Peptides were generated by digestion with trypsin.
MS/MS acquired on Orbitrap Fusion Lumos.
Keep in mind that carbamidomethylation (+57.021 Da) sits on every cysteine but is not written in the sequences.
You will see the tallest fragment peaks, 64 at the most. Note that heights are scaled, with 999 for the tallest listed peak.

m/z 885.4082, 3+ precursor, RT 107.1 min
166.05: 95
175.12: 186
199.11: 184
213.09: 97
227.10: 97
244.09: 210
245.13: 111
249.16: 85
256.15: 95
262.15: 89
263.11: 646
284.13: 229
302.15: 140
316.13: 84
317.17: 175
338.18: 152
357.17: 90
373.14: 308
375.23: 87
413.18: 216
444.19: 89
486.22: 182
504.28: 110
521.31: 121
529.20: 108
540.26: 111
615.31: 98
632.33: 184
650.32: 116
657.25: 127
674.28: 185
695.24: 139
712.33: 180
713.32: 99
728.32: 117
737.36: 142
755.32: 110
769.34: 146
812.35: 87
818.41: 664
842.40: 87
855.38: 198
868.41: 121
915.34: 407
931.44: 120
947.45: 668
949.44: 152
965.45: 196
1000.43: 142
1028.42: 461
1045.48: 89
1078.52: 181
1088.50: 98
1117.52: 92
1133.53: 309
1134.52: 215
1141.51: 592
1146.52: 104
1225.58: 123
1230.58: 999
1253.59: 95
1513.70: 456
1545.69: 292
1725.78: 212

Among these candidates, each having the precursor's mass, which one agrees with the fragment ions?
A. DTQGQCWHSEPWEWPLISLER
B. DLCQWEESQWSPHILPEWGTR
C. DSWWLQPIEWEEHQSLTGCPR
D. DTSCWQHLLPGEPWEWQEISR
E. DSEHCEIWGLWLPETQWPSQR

It is D, DTSCWQHLLPGEPWEWQEISR. How many b and y ions does each candidate match? 2 for A, 2 for B, 2 for C, 13 for D and 2 for E.

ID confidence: very high, 99%
Fragment ions:
* 1230.58 = y9
* 947.45 = y7
* 818.41 = y6
* 1141.51 = b9
* 1028.42 = b8
* 1513.70 = y12
* 915.34 = b7
* 1133.53 = y8
* 413.18 = internal EPW
* 175.12 = y1
* 199.11 = internal EP-CO
* 632.33 = y5
* 1000.43 = a8
* 245.13 = y2-NH3
* 504.28 = y4
* 615.31 = y5-NH3
* 227.10 = internal EP
* 262.15 = y2
* 444.19 = internal EWQ
* 375.23 = y3
* 316.13 = internal WE